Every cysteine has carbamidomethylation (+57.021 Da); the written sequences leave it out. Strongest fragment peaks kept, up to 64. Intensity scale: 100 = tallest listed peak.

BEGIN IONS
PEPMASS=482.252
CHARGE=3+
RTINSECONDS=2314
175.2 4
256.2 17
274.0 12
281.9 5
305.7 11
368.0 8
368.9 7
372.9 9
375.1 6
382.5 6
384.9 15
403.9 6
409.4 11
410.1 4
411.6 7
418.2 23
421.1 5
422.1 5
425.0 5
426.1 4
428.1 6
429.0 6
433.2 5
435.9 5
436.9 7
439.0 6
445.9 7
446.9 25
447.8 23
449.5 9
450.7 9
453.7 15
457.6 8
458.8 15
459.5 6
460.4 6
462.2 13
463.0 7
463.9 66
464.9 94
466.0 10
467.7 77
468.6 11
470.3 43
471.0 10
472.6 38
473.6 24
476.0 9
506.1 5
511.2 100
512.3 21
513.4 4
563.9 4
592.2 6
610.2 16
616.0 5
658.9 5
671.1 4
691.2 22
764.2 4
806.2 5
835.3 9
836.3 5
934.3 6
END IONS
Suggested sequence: AKCETSSAVPPLGK
Estimated probability: 0.90
Not ruled out: n/a
Chemical formula: C61H105N17O21S; Theoretical neutral mass: 1443.7392 Da; Intensity explained: 35%; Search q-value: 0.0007; Neutral mass: 1443.734 Da
Interpreted peaks: y5+ = 511.2, y5++ = 256.2, y6+ = 610.2, y6++ = 305.7, y8++ = 384.9, b7+ = 764.2, b8+ = 835.3, b8++ = 418.2, b9+ = 934.3, b9++ = 467.7, b8-H2O++ = 409.4, y13+++ or b9-H2O++ = 458.8, y5+ iso1 = 512.3, b8+ iso1 = 836.3

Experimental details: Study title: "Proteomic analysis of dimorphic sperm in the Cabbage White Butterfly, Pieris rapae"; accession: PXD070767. Sample species: Pieris rapae rapae. Sample conditions: health: wild-caught adult male. Proteolysis was carried out with trypsin. Spectra from Orbitrap Fusion Lumos, fragmentation method CID. MS2 resolution: low (0.5 m/z tolerance).